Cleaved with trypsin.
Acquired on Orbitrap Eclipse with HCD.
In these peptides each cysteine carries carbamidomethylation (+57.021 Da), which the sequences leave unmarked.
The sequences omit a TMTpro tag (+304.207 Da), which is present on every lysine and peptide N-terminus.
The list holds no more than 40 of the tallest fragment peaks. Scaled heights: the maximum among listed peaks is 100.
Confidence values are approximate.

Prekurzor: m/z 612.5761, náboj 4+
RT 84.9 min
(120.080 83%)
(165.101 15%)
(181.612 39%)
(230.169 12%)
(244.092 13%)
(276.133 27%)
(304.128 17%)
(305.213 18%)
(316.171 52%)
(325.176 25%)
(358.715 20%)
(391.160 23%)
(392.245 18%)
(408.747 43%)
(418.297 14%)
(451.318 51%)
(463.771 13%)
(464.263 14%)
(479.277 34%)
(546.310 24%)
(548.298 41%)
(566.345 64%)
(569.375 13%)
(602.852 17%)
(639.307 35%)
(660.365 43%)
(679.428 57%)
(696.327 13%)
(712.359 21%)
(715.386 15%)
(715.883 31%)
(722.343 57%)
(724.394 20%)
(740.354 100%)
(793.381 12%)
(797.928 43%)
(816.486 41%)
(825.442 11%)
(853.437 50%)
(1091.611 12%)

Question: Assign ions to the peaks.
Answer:
ion	m/z
y1	451.318
y2	566.345
y3	679.428
y4	816.486
y4++	408.747
y6	1091.611
y6++	546.310
y7++	602.852
y8++	660.365
y9++	724.394
y10++	797.928
b1	392.245
b2	479.277
b3	639.307
b4	740.354
b5	853.437
y5-H2O++	463.771
y5-NH3++	464.263
y9-H2O++	715.386
y9-NH3++	715.883
b4-H2O	722.343
a4	712.359
a5	825.442
QD internal	244.092
FQ internal	276.133
FQD internal	391.160
imm F	120.080
cleaved tag	305.213

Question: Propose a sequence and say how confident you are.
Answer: SSCTLFQDIFQHLDK (0.99)

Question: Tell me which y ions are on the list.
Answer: y1, y2, y3, y4, y6, y7, y8, y9 and y10.